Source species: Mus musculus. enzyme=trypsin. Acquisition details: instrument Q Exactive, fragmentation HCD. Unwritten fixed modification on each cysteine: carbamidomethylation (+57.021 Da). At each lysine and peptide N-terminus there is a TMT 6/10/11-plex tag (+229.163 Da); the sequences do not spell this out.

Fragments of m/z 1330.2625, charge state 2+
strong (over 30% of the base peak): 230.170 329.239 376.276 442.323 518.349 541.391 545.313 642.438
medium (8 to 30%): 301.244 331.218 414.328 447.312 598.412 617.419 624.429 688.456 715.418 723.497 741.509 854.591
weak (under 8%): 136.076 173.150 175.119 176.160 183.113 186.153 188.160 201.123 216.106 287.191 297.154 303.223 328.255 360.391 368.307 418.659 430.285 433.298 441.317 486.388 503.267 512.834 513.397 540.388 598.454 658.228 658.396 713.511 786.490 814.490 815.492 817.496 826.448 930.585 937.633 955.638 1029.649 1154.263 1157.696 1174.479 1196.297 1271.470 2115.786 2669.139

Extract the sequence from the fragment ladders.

Precursor m/z = 1330.2625, charge = 2+, neutral mass = 2658.510 Da.

y ions, from the C-terminus, starting at water plus a proton (19.018):
y1 376.276: +357.258 = K(+229.16)
y2 447.312: +71.036 = A
y3 518.349: +71.037 = A
y4 617.419: +99.070 = V
y5 688.456: +71.037 = A
y6 817.496: +129.040 = E
y7 930.585: +113.089 = L/I
y8 1029.649: +99.064 = V
The gap from the last y ion to the whole peptide (MH+) is 1629.87, which corresponds to residues not identified by this step

Reading the b ions from the N-terminus, with a proton (1.007) as the start:
b1 329.239: +328.232 = V with the terminal +229.16
b2 442.323: +113.084 = L/I
b3 541.391: +99.068 = V
b4 642.438: +101.047 = T
b5 741.509: +99.071 = V
b6 854.591: +113.082 = L/I
b7 955.638: +101.047 = T
b9 1157.696: +202.058 = a gap that may be A + M, or D + S (this step gives no order)

Between the cleavages of b 1157.696 and y 1029.649, by the precursor mass: 473.18 = residues not identified by this step

Result: VLVTVLT[202.058][473.18]VLEAVAAK, incomplete where a mass is shown. I and L are not distinguished.

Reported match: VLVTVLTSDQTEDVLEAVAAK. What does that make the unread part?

Gap 202.058 -> SD (202.059)
Gap 473.18 -> QTED (473.176)
Peptide mass: 2658.510 Da (calculated).

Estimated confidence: 0.99
Fragment ions: y1 +K (376.276), y2 +A (447.312), y3 +A (518.349), y4 +V (617.419), y5 +A (688.456), y6 +E (817.496), y7 +L (930.585), y8 +V (1029.649), b1 +V (329.239), b2 +L (442.323), b3 +V (541.391), b4 +T (642.438), b5 +V (741.509), b6 +L (854.591), b7 +T (955.638), b9 +SD (1157.696), y2-NH3 (430.285), b4-H2O (624.429), b5-H2O (723.497), b7-H2O (937.633), a1 (301.244), a2 (414.328), a3 (513.397), a5 (713.511), int. VT-H2O (183.113), int. VT (201.123), tag ion (230.170)